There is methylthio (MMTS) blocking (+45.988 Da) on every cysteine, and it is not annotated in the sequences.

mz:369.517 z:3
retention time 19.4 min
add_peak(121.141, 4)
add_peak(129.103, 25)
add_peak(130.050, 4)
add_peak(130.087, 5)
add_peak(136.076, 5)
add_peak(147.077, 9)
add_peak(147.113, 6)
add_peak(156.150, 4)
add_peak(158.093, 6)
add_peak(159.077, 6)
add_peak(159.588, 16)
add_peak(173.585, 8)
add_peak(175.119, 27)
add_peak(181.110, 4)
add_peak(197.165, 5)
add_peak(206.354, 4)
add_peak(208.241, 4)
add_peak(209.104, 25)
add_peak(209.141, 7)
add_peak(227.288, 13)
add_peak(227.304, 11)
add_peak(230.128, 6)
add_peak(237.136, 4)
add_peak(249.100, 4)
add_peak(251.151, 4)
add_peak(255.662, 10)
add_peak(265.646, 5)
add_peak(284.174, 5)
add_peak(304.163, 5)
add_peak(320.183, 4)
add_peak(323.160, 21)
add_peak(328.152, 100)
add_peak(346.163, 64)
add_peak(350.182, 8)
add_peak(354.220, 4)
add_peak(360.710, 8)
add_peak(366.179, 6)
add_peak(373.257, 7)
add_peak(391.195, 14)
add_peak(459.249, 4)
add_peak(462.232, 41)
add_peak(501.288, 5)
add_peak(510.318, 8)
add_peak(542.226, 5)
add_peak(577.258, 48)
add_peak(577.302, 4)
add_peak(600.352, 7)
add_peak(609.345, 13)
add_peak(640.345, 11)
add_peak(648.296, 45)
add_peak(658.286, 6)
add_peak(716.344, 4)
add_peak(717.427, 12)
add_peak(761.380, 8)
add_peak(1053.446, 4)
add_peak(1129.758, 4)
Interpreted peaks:
m/z 175.119: y1
m/z 304.163: y2
m/z 391.195: y3
m/z 462.232: y4
m/z 577.258: y5
m/z 648.296: y6
m/z 761.380: y7
m/z 209.104: b2
m/z 346.163: b3
m/z 173.585: b3(2+)
m/z 459.249: b4
m/z 230.128: b4(2+)
m/z 265.646: b5(2+)
m/z 323.160: b6(2+)
m/z 716.344: b7
m/z 158.093: y1-NH3
m/z 328.152: b3-H2O
m/z 181.110: a2
m/z 159.077: int. AS
m/z 251.151: int. HI
Candidate: HAHIADASER
ID confidence: 99%
Bond coverage: 8 of 9
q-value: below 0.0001
Neutral mass: 1105.529 Da

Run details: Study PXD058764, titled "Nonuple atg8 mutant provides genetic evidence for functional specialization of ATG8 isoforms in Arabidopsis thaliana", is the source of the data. Sample: Arabidopsis thaliana. Conditions of this sample: strain: Col-0; material: seedlings, 7-day-old; extract: streptavidin pull-down of biotinylated proteins, on-bead trypsin digest. Digestion enzyme: trypsin. Setup: Orbitrap Exploris 480, HCD.